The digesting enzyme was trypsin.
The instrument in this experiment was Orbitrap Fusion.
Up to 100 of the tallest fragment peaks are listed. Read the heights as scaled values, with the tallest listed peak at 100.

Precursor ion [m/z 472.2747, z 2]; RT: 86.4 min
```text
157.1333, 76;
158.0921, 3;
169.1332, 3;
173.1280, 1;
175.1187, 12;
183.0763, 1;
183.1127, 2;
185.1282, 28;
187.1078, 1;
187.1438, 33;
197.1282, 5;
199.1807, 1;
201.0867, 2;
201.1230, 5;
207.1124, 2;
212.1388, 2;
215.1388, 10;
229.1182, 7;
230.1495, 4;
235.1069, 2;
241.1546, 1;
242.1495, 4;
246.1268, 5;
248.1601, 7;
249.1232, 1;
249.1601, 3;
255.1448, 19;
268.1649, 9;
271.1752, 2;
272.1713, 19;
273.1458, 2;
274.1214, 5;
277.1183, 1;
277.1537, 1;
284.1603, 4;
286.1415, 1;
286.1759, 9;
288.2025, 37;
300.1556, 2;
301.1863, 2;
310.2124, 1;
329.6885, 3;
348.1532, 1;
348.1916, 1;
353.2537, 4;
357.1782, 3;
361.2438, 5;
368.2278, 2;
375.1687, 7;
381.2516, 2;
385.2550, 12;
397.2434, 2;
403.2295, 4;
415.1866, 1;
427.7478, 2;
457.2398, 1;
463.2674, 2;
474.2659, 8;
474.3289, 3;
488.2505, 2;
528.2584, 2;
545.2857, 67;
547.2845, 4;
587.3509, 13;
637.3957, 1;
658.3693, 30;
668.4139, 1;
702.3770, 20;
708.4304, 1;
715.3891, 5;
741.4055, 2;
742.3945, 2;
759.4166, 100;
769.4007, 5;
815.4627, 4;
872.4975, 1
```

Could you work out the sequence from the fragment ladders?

With m/z 472.2747 and charge 2+, the precursor has a neutral mass of 942.535 Da.

Start at 19.018 (water plus a proton) and follow the y series from the C-terminus:
y1 175.1187: +156.1009 = R
y2 272.1713: +97.0526 = P
y3 385.2550: +113.0837 = L/I
y4 545.2857: +160.0307 = C(+57.02)
y5 658.3693: +113.0836 = L/I
y6 759.4166: +101.0473 = T
y7 872.4975: +113.0809 = L/I
The gap from the last y ion to the whole peptide (MH+) is 71.04, which corresponds to A

We read the b series from the N-terminus, starting from a proton (1.007):
b2 185.1282: +184.1209 = a gap, perhaps A + L/I
b3 286.1759: +101.0477 = T

Assigned peptide AITLC[Carbamidomethyl]IPR, theoretical mass 942.532 Da. The mass differences alone cannot distinguish L from I.

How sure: 99%
Identified fragments: {"175.1187": "y1", "272.1713": "y2", "385.2550": "y3", "545.2857": "y4", "273.1458": "y4^2", "658.3693": "y5", "329.6885": "y5^2", "759.4166": "y6", "872.4975": "y7", "185.1282": "b2", "286.1759": "b3", "158.0921": "y1-NH3", "255.1448": "y2-NH3", "368.2278": "y3-NH3", "528.2584": "y4-NH3", "741.4055": "y6-H2O", "742.3945": "y6-NH3", "427.7478": "y7-H2O^2", "268.1649": "b3-H2O", "381.2516": "b4-H2O", "157.1333": "a2", "463.2674": "prec-H2O^2", "187.1438": "internal IT-CO", "197.1282": "internal IT-H2O", "215.1388": "internal IT", "246.1268": "internal LC[Carbamidomethyl]-CO", "274.1214": "internal LC[Carbamidomethyl]", "375.1687": "internal TLC[Carbamidomethyl]", "488.2505": "internal ITLC[Carbamidomethyl]"}
Probable co-eluting peptide: GALDLADIR/2 at m/z 472.26, with b3 242.1495, y2 288.2025, b4 357.1782, y3 403.2295, y4 474.2659, y5 587.3509, y6 702.3770, y7 815.4627